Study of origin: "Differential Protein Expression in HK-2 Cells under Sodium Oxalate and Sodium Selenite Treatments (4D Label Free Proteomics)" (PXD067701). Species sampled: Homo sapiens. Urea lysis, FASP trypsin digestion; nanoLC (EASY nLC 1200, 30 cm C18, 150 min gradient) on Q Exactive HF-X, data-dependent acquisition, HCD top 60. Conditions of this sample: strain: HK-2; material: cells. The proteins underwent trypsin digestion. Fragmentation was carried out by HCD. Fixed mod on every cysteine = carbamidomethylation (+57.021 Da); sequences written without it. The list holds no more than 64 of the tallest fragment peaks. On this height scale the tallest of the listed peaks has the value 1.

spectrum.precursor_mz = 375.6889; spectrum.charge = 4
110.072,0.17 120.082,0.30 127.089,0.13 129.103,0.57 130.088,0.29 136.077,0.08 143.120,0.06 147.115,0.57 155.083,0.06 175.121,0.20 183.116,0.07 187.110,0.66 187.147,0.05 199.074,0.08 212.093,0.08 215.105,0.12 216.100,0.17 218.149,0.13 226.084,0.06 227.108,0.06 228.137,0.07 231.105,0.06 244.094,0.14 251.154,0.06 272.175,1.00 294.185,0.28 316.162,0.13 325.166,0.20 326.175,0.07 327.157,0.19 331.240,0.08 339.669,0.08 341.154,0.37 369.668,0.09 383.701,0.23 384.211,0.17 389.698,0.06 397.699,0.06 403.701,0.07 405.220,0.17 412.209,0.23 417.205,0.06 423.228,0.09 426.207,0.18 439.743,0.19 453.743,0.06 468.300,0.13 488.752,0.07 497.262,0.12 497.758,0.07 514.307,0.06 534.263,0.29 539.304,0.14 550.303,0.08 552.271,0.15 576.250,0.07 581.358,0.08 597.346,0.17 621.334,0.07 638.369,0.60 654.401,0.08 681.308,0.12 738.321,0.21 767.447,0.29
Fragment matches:
ion	m/z
y1	147.115
y2	294.185
y3	423.228
y4	552.271
y5++	325.166
b7	681.308
b7++	341.154
b8++	397.699
b9++	426.207
y1-H2O	129.103
y1-NH3	130.088
y3-H2O	405.220
y4-H2O	534.263
y5-H2O++	316.162
b2-NH3	227.108
b9-H2O++	417.205
imm. H	110.072
imm. F	120.082
Proposed peptide: DKDHGGALGPEEFK
Match confidence: firm, 99%
Modifications: none
Monoisotopic mass: 1498.7052 Da
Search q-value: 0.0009
Protein: Alpha-actinin-4 (ACTN4, O43707)
Residues: 778-791
Organism: Homo sapiens
Termini: one end was not made by the enzyme
Order taken from the database: D1-A7